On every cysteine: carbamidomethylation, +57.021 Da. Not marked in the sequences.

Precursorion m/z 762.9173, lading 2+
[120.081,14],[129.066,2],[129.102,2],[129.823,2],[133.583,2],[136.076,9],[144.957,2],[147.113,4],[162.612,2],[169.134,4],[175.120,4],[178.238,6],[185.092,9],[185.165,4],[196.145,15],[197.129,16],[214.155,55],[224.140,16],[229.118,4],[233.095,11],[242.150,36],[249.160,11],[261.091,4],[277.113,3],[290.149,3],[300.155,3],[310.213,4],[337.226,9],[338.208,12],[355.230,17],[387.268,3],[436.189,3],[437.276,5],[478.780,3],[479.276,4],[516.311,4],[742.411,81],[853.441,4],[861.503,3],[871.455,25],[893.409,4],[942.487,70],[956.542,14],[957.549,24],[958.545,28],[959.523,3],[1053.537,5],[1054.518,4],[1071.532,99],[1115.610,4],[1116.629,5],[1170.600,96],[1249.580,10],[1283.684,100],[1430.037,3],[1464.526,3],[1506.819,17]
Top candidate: QIIVEAEPEEIVR (prob. 99%)
PTMs: none
Chemical formula: C67H113N17O23
Calculated mass: 1523.8195 Da
Explained intensity: 72%
Cleavages seen: 9 of 12
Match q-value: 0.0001
Measured neutral mass: 1523.820 Da
Residues the ladder does not order: Q1-I2, P8-E9, I11-V12
Assignments:
y1	175.120
y3	387.268
y4	516.311
y6	742.411
y7	871.455
y8	942.487
y9	1071.532
y10	1170.600
y11	1283.684
b2	242.150
b3	355.230
y7-H2O	853.441
y9-H2O	1053.537
y9-NH3	1054.518
b2-H2O	224.140
b3-H2O	337.226
b3-NH3	338.208
b4-NH3	437.276
a2	214.155
internal VE	229.118
internal VEA	300.155

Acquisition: Species listed for the study: Spodoptera frugiperda and Trichoplusia ni. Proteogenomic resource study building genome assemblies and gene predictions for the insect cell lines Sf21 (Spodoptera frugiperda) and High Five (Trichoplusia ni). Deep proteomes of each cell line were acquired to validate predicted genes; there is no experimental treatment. The protein sample was treated with trypsin for digestion. Processing: isotope clusters collapsed and converted to charge 1; other peaks left as measured.